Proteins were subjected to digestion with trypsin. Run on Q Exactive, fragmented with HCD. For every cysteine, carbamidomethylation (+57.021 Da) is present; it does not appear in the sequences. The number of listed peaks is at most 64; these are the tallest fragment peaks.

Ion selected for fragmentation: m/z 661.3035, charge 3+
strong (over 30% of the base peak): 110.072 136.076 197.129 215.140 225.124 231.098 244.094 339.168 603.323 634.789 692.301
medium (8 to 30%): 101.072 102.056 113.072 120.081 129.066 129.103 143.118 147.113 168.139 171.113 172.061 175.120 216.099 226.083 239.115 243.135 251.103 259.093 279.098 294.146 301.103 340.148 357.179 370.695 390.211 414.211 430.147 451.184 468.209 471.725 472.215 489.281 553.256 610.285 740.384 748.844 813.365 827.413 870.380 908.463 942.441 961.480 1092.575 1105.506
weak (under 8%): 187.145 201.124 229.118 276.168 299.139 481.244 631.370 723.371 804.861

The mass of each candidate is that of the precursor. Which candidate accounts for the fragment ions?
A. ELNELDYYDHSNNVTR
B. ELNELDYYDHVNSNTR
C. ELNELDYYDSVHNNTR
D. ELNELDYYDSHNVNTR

ELNELDYYDSHNVNTR, option D.

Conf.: high
Fragment assignments:
* 102.06 = a1
* 110.07 = immonium H
* 136.08 = immonium Y
* 175.12 = y1
* 201.12 = internal LD-CO
* 215.14 = a2
* 216.10 = internal NT
* 225.12 = b2-H2O
* 226.08 = internal NE-H2O
* 229.12 = internal LD
* 243.14 = b2
* 244.09 = internal NE
* 251.10 = internal DY-CO
* 276.17 = y2
* 279.10 = internal DY
* 339.17 = b3-H2O
* 340.15 = b3-NH3
* 357.18 = b3
* 370.70 = y6++
* 390.21 = y3
* 414.21 = y7++
* 468.21 = b4-H2O
* 471.73 = y8++
* 489.28 = y4
* 553.26 = y9++
* 603.32 = y5
* 634.79 = y10++
* 692.30 = y11++
* 740.38 = y6
* 748.84 = y12++
* 813.37 = y13++
* 827.41 = y7
* 870.38 = y14++
* 942.44 = y8
* 1105.51 = y9